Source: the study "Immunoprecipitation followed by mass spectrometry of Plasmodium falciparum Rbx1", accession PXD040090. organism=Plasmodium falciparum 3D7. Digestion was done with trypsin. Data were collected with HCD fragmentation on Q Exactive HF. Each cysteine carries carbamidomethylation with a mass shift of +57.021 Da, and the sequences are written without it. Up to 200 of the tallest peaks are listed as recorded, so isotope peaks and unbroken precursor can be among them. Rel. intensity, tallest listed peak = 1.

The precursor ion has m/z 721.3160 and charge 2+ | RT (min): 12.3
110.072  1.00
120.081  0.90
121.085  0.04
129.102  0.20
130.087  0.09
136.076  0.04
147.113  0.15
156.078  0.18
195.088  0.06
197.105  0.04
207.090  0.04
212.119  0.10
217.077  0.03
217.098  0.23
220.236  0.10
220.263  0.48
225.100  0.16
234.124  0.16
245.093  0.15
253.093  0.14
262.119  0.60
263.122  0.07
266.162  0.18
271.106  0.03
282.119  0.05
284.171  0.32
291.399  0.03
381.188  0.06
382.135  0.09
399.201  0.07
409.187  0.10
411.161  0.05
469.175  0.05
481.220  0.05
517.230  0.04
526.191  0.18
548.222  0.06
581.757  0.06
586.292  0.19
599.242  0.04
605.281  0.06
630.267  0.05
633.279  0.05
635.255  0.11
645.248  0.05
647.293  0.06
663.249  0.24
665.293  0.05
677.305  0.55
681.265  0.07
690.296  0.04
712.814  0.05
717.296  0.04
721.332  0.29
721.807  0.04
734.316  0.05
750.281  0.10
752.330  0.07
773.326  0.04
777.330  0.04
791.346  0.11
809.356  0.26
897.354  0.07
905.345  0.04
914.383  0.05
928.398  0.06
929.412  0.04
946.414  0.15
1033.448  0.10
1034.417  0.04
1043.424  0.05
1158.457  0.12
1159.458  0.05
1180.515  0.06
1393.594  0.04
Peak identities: 147.113: y1; 284.171: y2; 399.201: y3; 665.293: y5; 752.330: y6; 809.356: y7; 946.414: y8; 1033.448: y9; 517.230: y9^2+; 1180.515: y10; 262.119: b2; 409.187: b3; 633.279: b5; 690.296: b6; 777.330: b7; 914.383: b8; 1043.424: b9; 1158.457: b10; 129.102: y1-H2O; 130.087: y1-NH3; 266.162: y2-H2O; 647.293: y5-H2O; 734.316: y6-H2O; 791.346: y7-H2O; 928.398: y8-H2O; 581.757: y10-H2O^2+; 245.093: b2-NH3; 897.354: b8-NH3; 234.124: a2; 381.188: a3; 605.281: a5; 712.814: p-NH3^2+; 195.088: internal HG; 197.105: internal SH-CO; 207.090: internal SH-H2O; 225.100: internal SH; 253.093: internal DH; 282.119: internal SHG; 382.135: internal HED; 411.161: internal GSHE; 110.072: Imm-H; 120.081: Imm-F; 121.085: Imm-F 13C; 263.122: b2 13C; 1159.458: b10 13C
Proposed peptide: FNFSHGSHEDHK (confidence 99%)
Formula: C63H84N20O20; Calculated monoisotopic mass: 1440.6171 Da; Matched intensity: 64%; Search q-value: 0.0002; Protein: Pyruvate kinase (PF3D7_0626800, C6KTA4); Species: Plasmodium falciparum; Order not shown by the fragments: F1-N2